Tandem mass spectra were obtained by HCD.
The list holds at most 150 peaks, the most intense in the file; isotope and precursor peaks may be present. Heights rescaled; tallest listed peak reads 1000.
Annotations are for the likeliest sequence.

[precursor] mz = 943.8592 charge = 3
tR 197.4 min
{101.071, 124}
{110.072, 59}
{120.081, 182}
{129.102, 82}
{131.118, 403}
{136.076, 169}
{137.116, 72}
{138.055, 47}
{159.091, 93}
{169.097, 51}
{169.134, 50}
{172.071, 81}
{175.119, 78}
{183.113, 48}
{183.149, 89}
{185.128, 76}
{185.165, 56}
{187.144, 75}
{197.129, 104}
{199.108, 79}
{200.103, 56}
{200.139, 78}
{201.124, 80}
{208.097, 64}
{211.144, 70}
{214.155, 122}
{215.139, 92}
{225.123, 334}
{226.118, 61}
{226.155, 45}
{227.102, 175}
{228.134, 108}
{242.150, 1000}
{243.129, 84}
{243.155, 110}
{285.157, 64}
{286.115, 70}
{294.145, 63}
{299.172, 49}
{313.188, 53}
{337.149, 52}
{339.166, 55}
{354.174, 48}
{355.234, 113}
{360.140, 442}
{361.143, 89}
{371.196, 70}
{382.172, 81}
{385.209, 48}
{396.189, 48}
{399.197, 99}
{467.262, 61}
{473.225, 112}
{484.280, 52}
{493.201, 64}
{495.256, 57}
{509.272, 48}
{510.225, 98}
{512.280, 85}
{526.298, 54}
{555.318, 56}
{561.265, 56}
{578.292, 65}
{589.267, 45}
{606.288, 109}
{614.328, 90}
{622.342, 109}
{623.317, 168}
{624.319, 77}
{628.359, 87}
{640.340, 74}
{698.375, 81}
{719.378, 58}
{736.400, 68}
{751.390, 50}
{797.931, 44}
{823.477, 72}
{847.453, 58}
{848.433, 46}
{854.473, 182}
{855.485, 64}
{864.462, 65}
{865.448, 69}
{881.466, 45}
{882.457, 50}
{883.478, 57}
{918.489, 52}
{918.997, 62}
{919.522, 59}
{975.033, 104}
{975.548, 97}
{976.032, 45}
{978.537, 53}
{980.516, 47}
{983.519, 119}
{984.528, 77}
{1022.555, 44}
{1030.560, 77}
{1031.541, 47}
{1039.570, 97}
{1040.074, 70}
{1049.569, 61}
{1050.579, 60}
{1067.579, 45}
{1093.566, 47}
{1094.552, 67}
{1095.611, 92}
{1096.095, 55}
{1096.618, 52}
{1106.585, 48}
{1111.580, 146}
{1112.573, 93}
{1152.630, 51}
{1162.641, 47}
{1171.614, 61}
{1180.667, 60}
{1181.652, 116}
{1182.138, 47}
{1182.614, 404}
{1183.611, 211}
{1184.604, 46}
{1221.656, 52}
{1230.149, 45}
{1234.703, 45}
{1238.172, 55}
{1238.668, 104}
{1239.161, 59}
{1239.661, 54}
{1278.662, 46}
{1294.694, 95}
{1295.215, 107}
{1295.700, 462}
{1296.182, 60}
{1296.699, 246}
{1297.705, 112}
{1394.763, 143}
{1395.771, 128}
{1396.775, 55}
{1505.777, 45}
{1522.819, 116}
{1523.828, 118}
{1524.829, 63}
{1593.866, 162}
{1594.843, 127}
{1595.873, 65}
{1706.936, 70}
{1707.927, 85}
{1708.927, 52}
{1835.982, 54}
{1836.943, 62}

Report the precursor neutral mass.
The m/z less the proton mass (1.00728), all multiplied by 3, is 2828.556 Da.

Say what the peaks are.
- 360.140: y3 +PED
- 473.225: y4 +L
- 698.375: y6 +PK
- 854.473: y7 +R
- 983.519: y8 +E
- 1111.580: y9 +Q
- 1182.614: y10 +A
- 1295.700: y11 +L
- 1394.763: y12 +V
- 1522.819: y13 +Q
- 1593.866: y14 +A
- 1706.936: y15 +L
- 1835.982: y16 +E
- 918.489: y16++
- 975.033: y17++ +L
- 1095.611: y19++ +LQ
- 1152.630: y20++ +N
- 1238.172: y22++ +NG
- 1294.694: y23++ +L
- 242.150: b2 +LQ
- 355.234: b3 +L
- 526.298: b5 +NG
- 640.340: b6 +N
- 1093.566: y9-H2O
- 1094.552: y9-NH3
- 1278.662: y11-NH3
- 1505.777: y13-NH3
- 1030.560: y18-NH3++
- 225.123: b2-NH3
- 509.272: b5-NH3
- 623.317: b6-NH3
- 736.400: b7-NH3
- 864.462: b8-NH3
- 1106.585: b10-NH3
- 214.155: a2
- 172.071: NG internal
- 183.149: LP-CO internal
- 185.128: LA internal
- 199.108: PE-CO internal
- 200.103: AQ internal
- 200.139: LN-CO internal
- 211.144: LP internal
- 226.155: PK internal
- 227.102: PE internal
- 228.134: LN internal
- 285.157: LNG internal
- 286.115: NGN internal
- 299.172: AQV internal
- 313.188: LAQ internal
- 399.197: LNGN internal
- 484.280: LQLE internal
- 101.071: imm. Q
- 243.155: b2 iso1
- 361.143: y3 iso1
- 624.319: b6-NH3 iso1
- 918.997: y16++ iso1
- 984.528: y8 iso1
- 1183.611: y10 iso1
- 1238.668: y22++ iso1
- 1239.161: y22++ iso2
- 1239.661: y22++ iso3
- 1296.699: y11 iso1
- 1297.705: y11 iso2
- 1395.771: y12 iso1
- 1396.775: y12 iso2
- 1523.828: y13 iso1
- 1524.829: y13 iso2
- 1707.927: y15 iso1
- 1708.927: y15 iso2

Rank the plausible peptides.
LQLNGNLQLELAQVLAQERPKLPED
Conf.: confident

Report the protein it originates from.
Fatty acid synthase (FASN, P49327), residues 1188 to 1212.

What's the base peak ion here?
m/z 242.150 is b2: the first 2 residues (LQ), charge 1+.

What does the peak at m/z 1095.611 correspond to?
The ion observed at m/z 1095.611 is y19++. It represents the last 19 residues (LQLELAQVLAQERPKLPED), charge 2+.